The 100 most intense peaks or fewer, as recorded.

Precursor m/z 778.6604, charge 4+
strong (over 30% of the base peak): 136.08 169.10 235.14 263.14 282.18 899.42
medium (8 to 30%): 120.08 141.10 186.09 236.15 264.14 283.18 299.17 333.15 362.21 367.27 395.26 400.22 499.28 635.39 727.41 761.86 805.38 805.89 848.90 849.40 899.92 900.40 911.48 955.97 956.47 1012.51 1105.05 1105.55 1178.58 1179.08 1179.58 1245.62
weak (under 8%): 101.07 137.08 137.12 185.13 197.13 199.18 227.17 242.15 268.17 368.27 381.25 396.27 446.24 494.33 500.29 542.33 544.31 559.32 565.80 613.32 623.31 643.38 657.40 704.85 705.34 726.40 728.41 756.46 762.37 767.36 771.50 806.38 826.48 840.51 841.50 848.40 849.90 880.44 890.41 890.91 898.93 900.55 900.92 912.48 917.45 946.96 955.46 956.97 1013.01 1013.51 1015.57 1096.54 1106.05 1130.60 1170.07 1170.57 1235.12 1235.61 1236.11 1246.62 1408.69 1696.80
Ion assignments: 185.13 [y1 +R(+10)], 242.15 [y2 +G], 299.17 [y3 +G], 400.22 [y4 +T], 499.28 [y5 +V], 635.39 [y6 +K(+8)], 771.50 [y7 +K(+8)], 900.55 [y8 +E], 1015.57 [y9 +D], 1130.60 [y10 +D], 565.80 [y10++], 1245.62 [y11 +D], 623.31 [y11++], 1408.69 [y12 +Y], 704.85 [y12++], 761.86 [y13++ +N], 805.38 [y14++ +S], 1696.80 [y15 +S], 848.90 [y15++], 899.42 [y16++ +T], 955.97 [y17++ +L], 1012.51 [y18++ +L], 1105.05 [y20++ +GQ], 1178.58 [y21++ +F], 1235.12 [y22++ +I], 263.14 [b2 +VY], 362.21 [b3 +V], 643.38 [b6 +PAL], 756.46 [b7 +I], 890.41 [y16-H2O++], 890.91 [y16-NH3++], 946.96 [y17-H2O++], 1096.54 [y20-NH3++], 235.14 [a2], 141.10 [int. PA-CO], 169.10 [int. PA], 186.09 [int. GQ], 197.13 [int. VP], 199.18 [int. LI-CO], 227.17 [int. LI], 268.17 [int. VPA], 282.18 [int. PAL], 333.15 [int. FGQ], 381.25 [int. VPAL], 395.26 [int. PALI], 446.24 [int. IFGQ], 542.33 [int. PALIF], 101.07 [imm Q], 120.08 [imm F], 136.08 [imm Y], 137.08 [imm Y 13C], 236.15 [a2 13C], 264.14 [b2 13C], 283.18 [int. PAL 13C], 396.27 [int. PALI 13C], 500.29 [y5 13C], 705.34 [y12++ 13C], 762.37 [y13++ 13C], 805.89 [y14++ 13C], 806.38 [y14++ 13C2], 849.40 [y15++ 13C], 849.90 [y15++ 13C2], 899.92 [y16++ 13C], 956.47 [y17++ 13C], 956.97 [y17++ 13C2], 1013.01 [y18++ 13C], 1013.51 [y18++ 13C2], 1105.55 [y20++ 13C], 1106.05 [y20++ 13C2], 1179.08 [y21++ 13C], 1179.58 [y21++ 13C2], 1235.61 [y22++ 13C], 1236.11 [y22++ 13C2], 1246.62 [y11 13C]
Putative peptide: VYVPALIFGQLLTSSNYDDDEK(+8)K(+8)VTGGR(+10)
P(correct): 99%
Not ruled out: none
Theoretical neutral mass: 3110.6134 Da | Precursor error: -0.3 ppm | Explained intensity: 87% | Bond coverage: 23 of 27 | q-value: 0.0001 | Taxon: Homo sapiens | Order not fixed by the main ion series: V1-Y2, P4-L6, G9-Q10

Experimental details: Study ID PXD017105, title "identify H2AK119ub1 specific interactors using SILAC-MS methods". Organism: Homo sapiens. Recorded for this sample: strain: HEK293T; material: nuclear extract pull-down; extract: mononucleosome pull-down, in-gel digest; bait: H2AK119ub1 mononucleosome and unmodified H2A mononucleosome mixed. Proteolysis: trypsin. The measurements used Q Exactive as the mass spectrometer and HCD for fragmentation.